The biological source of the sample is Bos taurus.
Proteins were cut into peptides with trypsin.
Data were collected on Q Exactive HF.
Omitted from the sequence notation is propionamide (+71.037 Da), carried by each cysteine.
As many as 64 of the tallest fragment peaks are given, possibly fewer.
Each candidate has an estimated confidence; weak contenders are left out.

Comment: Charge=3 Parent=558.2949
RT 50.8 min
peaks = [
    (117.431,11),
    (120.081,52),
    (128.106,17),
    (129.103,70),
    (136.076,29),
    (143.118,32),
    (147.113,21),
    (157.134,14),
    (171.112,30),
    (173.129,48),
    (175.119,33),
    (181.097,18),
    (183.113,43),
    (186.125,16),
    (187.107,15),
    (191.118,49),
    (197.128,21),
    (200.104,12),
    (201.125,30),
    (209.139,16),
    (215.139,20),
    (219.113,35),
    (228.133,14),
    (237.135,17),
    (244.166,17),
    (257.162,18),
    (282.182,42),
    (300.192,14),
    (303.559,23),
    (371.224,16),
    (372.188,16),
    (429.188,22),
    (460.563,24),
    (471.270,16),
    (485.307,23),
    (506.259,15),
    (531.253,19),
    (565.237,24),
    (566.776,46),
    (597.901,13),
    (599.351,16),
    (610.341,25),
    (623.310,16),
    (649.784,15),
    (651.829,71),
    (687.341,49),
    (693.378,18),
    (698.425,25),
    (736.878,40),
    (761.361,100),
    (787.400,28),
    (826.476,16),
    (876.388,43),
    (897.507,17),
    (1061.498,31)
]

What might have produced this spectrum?
VTVAGLAGKDPVQ[Deamidated]CSR
Conf.: 0.95

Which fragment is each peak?
- 175.119: y(1)
- 565.237: y(4)
- 761.361: y(6)
- 876.388: y(7)
- 1061.498: y(9)
- 531.253: y(9)^2
- 566.776: y(10)^2
- 623.310: y(11)^2
- 651.829: y(12)^2
- 687.341: y(13)^2
- 736.878: y(14)^2
- 787.400: y(15)^2
- 201.125: b(2)
- 300.192: b(3)
- 371.224: b(4)
- 183.113: b(2)-H2O
- 282.182: b(3)-H2O
- 610.341: b(13)-H2O^2
- 173.129: a(2)
- 143.118: internal-VA-CO
- 171.112: internal-VA
- 186.125: internal-GK
- 197.128: internal-PV
- 228.133: internal-VAG
- 257.162: internal-AGK
- 372.188: internal-AGKD

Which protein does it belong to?
Parkinson disease protein 7 homolog (PARK7, Q5E946), residues 33 to 48.

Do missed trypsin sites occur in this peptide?
Total missed: 1 (after K9).

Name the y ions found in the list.
y1, y4, y6, y7, y9, y10, y11, y12, y13, y14 and y15.

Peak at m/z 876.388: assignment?
That's y(7) at m/z 876.388, in other words the last 7 residues (DPVQCSR), charge 1+.